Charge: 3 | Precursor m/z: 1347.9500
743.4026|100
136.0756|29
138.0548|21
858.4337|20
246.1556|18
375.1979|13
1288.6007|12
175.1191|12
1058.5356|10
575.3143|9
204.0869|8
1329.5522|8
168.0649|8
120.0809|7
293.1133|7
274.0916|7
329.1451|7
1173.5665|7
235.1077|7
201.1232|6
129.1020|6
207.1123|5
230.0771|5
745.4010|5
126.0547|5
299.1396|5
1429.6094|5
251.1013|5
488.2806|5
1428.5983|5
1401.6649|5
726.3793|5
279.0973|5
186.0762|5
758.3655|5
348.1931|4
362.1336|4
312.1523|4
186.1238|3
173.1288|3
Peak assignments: 175.1191 = y(1) +R | 246.1556 = y(2) +A | 375.1979 = y(3) +E | 488.2806 = y(4) +I | 575.3143 = y(5) +S | 743.4026 = y(7) +PA | 858.4337 = y(8) +D | 1058.5356 = y(10) +SI | 1173.5665 = y(11) +D | 1288.6007 = y(12) +D | 1401.6649 = y(13) +L | 235.1077 = b(2) +AY | 348.1931 = b(3) +L | 758.3655 = b(6) +LC[Carbamidomethyl]H | 1329.5522 = b(11) | 1428.5983 = b(12) +V | 726.3793 = y(7)-NH3 | 207.1123 = a(2) | 173.1288 = internal SL-CO | 201.1232 = internal SL | 230.0771 = internal DN | 251.1013 = internal DY-CO | 279.0973 = internal DY | 293.1133 = internal YE | 329.1451 = internal DNV | 136.0756 = immonium Y | 1429.6094 = b(12) isotope
Proposed peptide: AYLLC[Carbamidomethyl]HPDDEDVLDNVDYYESLLDDSIDPASIEAR at M+1 (90%)
PTMs: carbamidomethylation on C5; Chemical formula: C175H262N42O66S; Monoisotopic mass: 4039.8157 Da; Taxon: Homo sapiens; Observed mass: 4040.828 Da (M+1 peak); Order not shown by the fragments: A1-Y2, L4-H6, P7-D11, L13-L22, S26-I27, P29-A30

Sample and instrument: Organism: Homo sapiens. Conditions of this sample: material: primary fibroblasts; treatment: interleukin 1-beta; extract: cytoplasmic fraction; method: Q Exactive, data-dependent, label-free. Proteins were cut into peptides with trypsin. Frag. method: HCD.